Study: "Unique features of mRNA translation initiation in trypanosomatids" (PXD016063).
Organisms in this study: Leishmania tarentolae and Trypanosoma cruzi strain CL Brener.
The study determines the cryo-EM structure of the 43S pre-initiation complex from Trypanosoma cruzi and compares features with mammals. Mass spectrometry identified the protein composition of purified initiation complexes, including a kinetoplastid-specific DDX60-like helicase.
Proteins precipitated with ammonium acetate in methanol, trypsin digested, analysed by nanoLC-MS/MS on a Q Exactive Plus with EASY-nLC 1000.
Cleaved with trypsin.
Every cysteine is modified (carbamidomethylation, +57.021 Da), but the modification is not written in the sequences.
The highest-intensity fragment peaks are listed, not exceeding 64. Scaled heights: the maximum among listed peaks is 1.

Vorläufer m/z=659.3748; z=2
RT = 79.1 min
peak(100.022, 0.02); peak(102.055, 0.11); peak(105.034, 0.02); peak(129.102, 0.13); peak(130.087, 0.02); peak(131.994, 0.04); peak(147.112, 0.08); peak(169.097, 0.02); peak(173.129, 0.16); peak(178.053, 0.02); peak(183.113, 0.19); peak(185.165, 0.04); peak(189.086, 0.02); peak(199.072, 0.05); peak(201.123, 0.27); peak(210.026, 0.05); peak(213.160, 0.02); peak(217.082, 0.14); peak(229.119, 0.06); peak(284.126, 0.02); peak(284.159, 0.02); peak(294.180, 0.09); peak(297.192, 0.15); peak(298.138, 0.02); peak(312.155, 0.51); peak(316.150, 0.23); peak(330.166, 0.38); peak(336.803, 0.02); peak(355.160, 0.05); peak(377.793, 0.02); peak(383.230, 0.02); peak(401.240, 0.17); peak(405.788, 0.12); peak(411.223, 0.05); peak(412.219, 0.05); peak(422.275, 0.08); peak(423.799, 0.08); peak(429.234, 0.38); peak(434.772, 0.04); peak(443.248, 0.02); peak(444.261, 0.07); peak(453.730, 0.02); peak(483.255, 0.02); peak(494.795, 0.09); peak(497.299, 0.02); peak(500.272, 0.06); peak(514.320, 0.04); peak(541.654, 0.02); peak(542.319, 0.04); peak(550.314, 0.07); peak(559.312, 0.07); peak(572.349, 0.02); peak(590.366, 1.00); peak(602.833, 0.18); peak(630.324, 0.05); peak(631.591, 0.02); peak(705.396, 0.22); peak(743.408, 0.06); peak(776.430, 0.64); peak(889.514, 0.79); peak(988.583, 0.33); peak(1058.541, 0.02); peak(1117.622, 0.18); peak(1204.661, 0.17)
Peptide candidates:
* ISEVIADPAKFK [very strong, 99%]
PTMs: none
Calculated monoisotopic mass: 1316.7340 Da
Error: +0.8 ppm
Matched intensity: 90%
Backbone bonds with an ion: 10 of 11
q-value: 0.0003
Source protein: 40S ribosomal protein S18, putative (Tc00.1047053506679.100, Q4E093)
Residues: 68-79
Protein's organism: Trypanosoma cruzi
Precursor neutral mass: 1316.735 Da
Residues the ladder does not order: P8-A9
Peak identities: {"147.112": "y1", "294.180": "y2", "422.275": "y3", "590.366": "y5", "705.396": "y6", "776.430": "y7", "889.514": "y8", "988.583": "y9", "494.795": "y9^2+", "1117.622": "y10", "559.312": "y10^2+", "1204.661": "y11", "602.833": "y11^2+", "201.123": "b2", "330.166": "b3", "429.234": "b4", "542.319": "b5", "129.102": "y1-18", "130.087": "y1-17", "550.314": "y10-18^2+", "183.113": "b2-18", "312.155": "b3-18", "411.223": "b4-18", "173.129": "a2", "401.240": "a4", "514.320": "a5", "169.097": "int PA", "185.165": "int VI-28", "189.086": "int SE-28", "199.072": "int SE-18", "213.160": "int VI", "217.082": "int SE", "229.119": "int EV", "284.126": "int ADP", "297.192": "int PAK", "298.138": "int SEV-18", "316.150": "int SEV", "355.160": "int ADPA", "412.219": "int DPAK", "444.261": "int PAKF", "102.055": "E immonium"}